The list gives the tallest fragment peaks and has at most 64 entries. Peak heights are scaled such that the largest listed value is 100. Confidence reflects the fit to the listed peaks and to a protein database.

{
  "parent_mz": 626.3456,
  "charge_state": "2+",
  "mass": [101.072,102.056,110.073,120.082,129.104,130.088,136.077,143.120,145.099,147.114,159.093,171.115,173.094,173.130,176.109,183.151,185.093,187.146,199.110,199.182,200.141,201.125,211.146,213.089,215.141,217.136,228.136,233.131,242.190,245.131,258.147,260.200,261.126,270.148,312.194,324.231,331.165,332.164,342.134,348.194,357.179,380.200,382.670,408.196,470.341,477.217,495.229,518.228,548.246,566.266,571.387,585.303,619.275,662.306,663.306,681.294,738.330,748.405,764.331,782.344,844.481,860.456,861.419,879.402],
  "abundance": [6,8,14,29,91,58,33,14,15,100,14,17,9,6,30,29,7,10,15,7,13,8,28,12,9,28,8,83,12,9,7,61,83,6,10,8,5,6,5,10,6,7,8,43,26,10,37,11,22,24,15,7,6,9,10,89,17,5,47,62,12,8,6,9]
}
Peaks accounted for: none
Top candidate: no confident match
Precursor neutral mass: 1250.677 Da

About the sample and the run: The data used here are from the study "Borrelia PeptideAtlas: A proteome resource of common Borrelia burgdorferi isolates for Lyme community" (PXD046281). Biological source: Borreliella burgdorferi. Recorded for this sample: strain: B31; time: stationary phase; method: Q Exactive.